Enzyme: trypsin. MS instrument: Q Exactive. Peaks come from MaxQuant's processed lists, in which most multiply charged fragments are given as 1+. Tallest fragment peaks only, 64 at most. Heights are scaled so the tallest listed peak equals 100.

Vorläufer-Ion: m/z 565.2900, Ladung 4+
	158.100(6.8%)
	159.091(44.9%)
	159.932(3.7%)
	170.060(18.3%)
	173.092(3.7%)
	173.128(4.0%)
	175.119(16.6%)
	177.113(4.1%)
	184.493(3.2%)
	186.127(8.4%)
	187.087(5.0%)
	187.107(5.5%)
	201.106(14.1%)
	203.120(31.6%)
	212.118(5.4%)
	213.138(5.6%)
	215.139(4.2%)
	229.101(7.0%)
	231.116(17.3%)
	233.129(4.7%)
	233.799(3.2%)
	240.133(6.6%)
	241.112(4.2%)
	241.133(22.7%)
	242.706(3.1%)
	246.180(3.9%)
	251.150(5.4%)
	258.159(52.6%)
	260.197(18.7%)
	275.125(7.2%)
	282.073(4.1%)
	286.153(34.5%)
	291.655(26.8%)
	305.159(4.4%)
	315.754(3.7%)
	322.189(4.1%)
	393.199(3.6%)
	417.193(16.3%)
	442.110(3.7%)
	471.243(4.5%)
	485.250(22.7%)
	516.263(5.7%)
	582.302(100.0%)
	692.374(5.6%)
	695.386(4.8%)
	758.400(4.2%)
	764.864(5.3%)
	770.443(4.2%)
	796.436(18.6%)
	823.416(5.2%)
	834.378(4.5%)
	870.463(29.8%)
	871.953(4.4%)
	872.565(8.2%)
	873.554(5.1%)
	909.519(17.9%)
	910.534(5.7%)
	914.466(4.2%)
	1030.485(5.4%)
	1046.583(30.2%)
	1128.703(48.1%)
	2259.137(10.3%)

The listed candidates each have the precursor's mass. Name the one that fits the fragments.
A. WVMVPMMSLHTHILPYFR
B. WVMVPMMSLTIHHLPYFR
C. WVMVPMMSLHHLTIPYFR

WVMVPMMSLHHLTIPYFR, listed as C.

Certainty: 99%
Assigned peaks: 159.091 is W immonium, 175.119 is y(1), 201.106 is int PM-28, 203.120 is int VM-28, 215.139 is int LT, 229.101 is int PM, 231.116 is int VM, 251.150 is int LH, 258.159 is a(2), 275.125 is int HH, 286.153 is b(2), 291.655 is y(4)(2+), 305.159 is y(2)-17, 322.189 is y(2), 417.193 is b(3), 485.250 is y(3), 516.263 is b(4), 582.302 is y(4), 692.374 is y(11)(2+), 695.386 is y(5), 796.436 is y(6), 823.416 is y(13)(2+), 871.953 is y(14)(2+), 909.519 is y(7), 1046.583 is y(8)